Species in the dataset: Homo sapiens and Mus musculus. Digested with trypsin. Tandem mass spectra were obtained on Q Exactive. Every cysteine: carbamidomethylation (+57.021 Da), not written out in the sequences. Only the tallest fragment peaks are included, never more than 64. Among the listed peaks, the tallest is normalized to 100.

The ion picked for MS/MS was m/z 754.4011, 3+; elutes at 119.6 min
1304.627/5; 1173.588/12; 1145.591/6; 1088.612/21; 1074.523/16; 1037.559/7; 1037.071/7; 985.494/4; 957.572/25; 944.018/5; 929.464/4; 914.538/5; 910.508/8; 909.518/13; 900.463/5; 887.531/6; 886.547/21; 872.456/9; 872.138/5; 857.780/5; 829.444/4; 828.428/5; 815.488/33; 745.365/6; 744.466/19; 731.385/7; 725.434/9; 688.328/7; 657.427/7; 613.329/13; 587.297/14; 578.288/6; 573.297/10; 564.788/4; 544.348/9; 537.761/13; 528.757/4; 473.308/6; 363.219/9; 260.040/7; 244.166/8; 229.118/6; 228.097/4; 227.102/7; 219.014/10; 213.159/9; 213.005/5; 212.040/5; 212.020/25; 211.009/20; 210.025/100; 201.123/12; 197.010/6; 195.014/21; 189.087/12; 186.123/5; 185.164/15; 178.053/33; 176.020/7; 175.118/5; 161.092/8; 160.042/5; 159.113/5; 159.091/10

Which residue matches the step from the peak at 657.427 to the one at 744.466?
The distance between the peaks is 87.039, which fits the residue mass of serine (S), 87.032.

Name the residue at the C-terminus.
K, that is, lysine.

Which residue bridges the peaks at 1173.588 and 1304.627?
Measured gap 131.039 versus residue mass 131.040: a match to methionine (M).

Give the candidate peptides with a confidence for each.
STGETIRSQNVMAAASIANIVK
Chance of being right: 99%
Not ruled out: nothing close

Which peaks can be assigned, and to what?
161.092 a2, 189.087 b2, 228.097 b3-H2O, 473.308 y4, 528.757 b10-H2O^2, 537.761 b10^2, 544.348 y5, 578.288 b11-H2O^2, 587.297 b11^2, 657.427 y6, 688.328 b13^2, 744.466 y7, 815.488 y8, 886.547 y9, 944.018 y18^2, 957.572 y10, 1037.071 y20^2, 1074.523 b10, 1088.612 y11, 1145.591 a11, 1173.588 b11, 1304.627 b12

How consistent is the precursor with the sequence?
m/z (calc) = 754.4021; error = -1.4 ppm.